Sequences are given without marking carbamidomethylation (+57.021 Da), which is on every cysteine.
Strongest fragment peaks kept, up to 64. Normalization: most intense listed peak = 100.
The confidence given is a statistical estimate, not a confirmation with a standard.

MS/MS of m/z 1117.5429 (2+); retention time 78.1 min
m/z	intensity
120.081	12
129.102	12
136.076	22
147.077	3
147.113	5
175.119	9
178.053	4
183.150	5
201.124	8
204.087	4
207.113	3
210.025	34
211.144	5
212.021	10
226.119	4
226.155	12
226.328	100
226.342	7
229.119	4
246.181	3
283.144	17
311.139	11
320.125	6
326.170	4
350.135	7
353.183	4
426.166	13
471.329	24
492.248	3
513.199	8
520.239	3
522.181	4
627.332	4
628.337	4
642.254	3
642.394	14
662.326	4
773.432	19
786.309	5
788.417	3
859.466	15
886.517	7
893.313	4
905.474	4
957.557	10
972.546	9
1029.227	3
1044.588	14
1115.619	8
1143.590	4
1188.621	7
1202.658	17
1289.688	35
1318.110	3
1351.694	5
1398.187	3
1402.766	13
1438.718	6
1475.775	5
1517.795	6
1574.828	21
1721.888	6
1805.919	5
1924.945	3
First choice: YFDSFGDLSSASAIMGNPKVK
Est. probability: 0.99
Modified residues: none; Molecular formula: C100H152N24O32S; Theoretical neutral mass: 2233.0725 Da; Error: -0.6 ppm; Intensity explained: 53%; Bond coverage: 17 of 20; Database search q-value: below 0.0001; Observed mass: 2233.071 Da; Residues whose order the peaks leave open: Y1-F2, G16-N17, P18-K19
Marked peaks:
120.081	12	imm F
129.102	12	y1-H2O
136.076	22	imm Y
147.077	3	?
147.113	5	y1
175.119	9	?
178.053	4	?
183.150	5	?
201.124	8	internal LS
204.087	4	?
207.113	3	?
210.025	34	?
211.144	5	?
212.021	10	?
226.119	4	?
226.155	12	internal PK
226.328	100	?
226.342	7	?
229.119	4	internal DL
246.181	3	y2
283.144	17	a2
311.139	11	b2
320.125	6	internal FGD
326.170	4	?
350.135	7	internal FDS
353.183	4	?
426.166	13	b3
471.329	24	y4
492.248	3	?
513.199	8	b4
520.239	3	?
522.181	4	?
627.332	4	?
628.337	4	?
642.254	3	b5-H2O
642.394	14	y6
662.326	4	?
773.432	19	y7
786.309	5	?
788.417	3	?
859.466	15	?
886.517	7	y8
893.313	4	?
905.474	4	?
957.557	10	y9
972.546	9	?
1029.227	3	?
1044.588	14	y10
1115.619	8	y11
1143.590	4	?
1188.621	7	?
1202.658	17	y12
1289.688	35	y13
1318.110	3	?
1351.694	5	?
1398.187	3	?
1402.766	13	y14
1438.718	6	?
1475.775	5	?
1517.795	6	y15
1574.828	21	y16
1721.888	6	y17
1805.919	5	?
1924.945	3	?

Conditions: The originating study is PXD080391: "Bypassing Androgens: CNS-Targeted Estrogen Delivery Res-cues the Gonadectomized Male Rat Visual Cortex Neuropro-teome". The sample under study is from Rattus norvegicus. Sample conditions: strain: Brown Norway; material: visual cortex. The peptides come from proteins digested with trypsin. The instrument used was Orbitrap Exploris 480.